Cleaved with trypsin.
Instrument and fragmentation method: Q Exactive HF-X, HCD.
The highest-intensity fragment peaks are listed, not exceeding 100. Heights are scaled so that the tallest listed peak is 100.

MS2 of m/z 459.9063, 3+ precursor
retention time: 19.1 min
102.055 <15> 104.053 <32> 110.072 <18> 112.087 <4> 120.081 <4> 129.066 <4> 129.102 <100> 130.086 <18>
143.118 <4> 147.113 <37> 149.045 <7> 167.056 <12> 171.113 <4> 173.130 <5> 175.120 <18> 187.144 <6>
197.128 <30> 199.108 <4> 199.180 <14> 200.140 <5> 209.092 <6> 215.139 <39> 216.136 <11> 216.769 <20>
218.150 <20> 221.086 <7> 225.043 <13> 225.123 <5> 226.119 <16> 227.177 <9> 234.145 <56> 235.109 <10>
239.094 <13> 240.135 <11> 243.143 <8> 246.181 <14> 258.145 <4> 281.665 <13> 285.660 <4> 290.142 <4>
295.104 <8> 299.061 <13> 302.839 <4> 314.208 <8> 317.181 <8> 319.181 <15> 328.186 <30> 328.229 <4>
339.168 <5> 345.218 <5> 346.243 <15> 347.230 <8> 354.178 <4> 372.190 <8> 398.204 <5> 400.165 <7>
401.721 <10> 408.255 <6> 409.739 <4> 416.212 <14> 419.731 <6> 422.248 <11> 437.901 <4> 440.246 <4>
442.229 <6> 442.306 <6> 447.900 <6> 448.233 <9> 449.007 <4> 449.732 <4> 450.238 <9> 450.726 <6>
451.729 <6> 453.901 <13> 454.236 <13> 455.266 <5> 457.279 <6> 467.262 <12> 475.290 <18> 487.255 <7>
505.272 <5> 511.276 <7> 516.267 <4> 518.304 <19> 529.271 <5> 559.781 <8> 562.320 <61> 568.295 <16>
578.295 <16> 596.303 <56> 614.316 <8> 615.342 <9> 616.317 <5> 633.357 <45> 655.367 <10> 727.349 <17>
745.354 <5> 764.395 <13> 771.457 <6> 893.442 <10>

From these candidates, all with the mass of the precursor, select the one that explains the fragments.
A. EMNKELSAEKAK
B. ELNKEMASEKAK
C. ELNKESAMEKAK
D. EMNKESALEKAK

Candidate B. Matched b and y ions stand at 7 for A, 15 for B, 10 for C and 4 for D.

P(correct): 0.99
Labelled peaks: [(147.113, "y1"), (218.150, "y2"), (346.243, "y3"), (475.290, "y4"), (562.320, "y5"), (281.665, "y5++"), (633.357, "y6"), (317.181, "y6++"), (764.395, "y7"), (893.442, "y8"), (511.276, "y9++"), (568.295, "y10++"), (243.143, "b4++"), (614.316, "b5"), (745.354, "b6"), (129.102, "y1-H2O"), (130.086, "y1-NH3"), (200.140, "y2-H2O"), (457.279, "y4-H2O"), (615.342, "y6-H2O"), (559.781, "y10-NH3++"), (616.317, "y11-NH3++"), (225.123, "b2-H2O"), (339.168, "b3-H2O"), (467.262, "b4-H2O"), (596.303, "b5-H2O"), (727.349, "b6-H2O"), (102.055, "a1"), (215.139, "a2"), (453.901, "precursor-H2O+++"), (454.236, "precursor-NH3+++"), (240.135, "internal KE-H2O"), (258.145, "internal KE"), (354.178, "internal NKE-H2O"), (372.190, "internal NKE"), (416.212, "internal ASEK"), (104.053, "immonium M")]